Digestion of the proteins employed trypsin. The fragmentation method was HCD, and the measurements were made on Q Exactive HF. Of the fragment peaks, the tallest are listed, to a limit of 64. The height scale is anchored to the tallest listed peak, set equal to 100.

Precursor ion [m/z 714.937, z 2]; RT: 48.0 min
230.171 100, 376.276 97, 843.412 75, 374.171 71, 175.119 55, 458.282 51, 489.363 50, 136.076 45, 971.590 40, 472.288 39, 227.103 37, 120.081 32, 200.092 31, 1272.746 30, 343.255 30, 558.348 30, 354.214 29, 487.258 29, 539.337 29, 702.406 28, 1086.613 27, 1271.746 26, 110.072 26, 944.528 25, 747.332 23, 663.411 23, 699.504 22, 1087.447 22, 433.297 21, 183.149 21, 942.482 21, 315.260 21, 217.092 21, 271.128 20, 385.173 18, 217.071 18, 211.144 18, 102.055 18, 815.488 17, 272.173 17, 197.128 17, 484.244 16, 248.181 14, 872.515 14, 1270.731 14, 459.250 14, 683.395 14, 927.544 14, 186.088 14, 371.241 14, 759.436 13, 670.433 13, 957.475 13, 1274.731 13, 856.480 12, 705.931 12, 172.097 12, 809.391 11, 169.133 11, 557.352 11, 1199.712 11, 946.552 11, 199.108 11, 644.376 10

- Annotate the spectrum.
  175.119 = y(1) +R, 371.241 = y(3) +PV, 759.436 = y(7), 872.515 = y(8) +L, 971.590 = y(9) +V, 1086.613 = y(10) +D, 343.255 = b(1) +(+229.16)-I, 458.282 = b(2) +D, 557.352 = b(3) +V, 670.433 = b(4) +L, 354.214 = y(3)-NH3, 539.337 = b(3)-H2O, 927.544 = b(7)-H2O, 315.260 = a(1), 705.931 = parent-H2O 2+, 230.171 = whole tag

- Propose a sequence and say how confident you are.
  #1 (+229.16)-IDVLTSSLPVR | 0.99

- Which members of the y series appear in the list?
  y1, y3, y7, y8, y9 and y10.